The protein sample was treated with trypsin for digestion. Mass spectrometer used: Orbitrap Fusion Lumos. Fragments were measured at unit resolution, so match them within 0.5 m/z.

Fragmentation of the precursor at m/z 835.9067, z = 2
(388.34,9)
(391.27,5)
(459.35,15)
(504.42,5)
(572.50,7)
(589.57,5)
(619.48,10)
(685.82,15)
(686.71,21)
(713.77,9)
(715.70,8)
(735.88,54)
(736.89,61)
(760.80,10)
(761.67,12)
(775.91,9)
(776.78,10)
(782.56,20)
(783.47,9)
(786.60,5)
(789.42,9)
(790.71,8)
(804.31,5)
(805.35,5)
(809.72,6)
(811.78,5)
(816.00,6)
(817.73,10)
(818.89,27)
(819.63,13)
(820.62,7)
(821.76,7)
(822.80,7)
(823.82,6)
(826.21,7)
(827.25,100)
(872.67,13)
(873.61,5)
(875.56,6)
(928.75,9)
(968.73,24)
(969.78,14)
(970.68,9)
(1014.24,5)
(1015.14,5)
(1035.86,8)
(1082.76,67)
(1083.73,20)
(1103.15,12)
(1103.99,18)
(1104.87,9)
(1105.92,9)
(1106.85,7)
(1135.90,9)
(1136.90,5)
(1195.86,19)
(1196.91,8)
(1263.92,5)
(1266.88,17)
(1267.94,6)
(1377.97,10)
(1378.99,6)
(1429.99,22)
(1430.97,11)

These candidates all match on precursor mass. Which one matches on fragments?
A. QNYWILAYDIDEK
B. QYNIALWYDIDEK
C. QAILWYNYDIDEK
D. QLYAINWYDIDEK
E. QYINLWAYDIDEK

D

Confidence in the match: almost certain
Fragment matches:
- b3-NH3, 388.34
- b4-NH3, 459.35
- y4, 504.42
- b5-NH3, 572.50
- b5, 589.57
- y5, 619.48
- y11(2+), 715.70
- y6, 782.56
- y6 13C, 783.47
- prec-H2O(2+), 827.25
- b7-NH3, 872.67
- b7-NH3 13C, 873.61
- y7, 968.73
- y7 13C, 969.78
- b8-NH3, 1035.86
- y8, 1082.76
- y8 13C, 1083.73
- y9, 1195.86
- y9 13C, 1196.91
- b10-NH3, 1263.92
- y10, 1266.88
- y10 13C, 1267.94
- b11-H2O, 1377.97
- y11, 1429.99
- y11 13C, 1430.97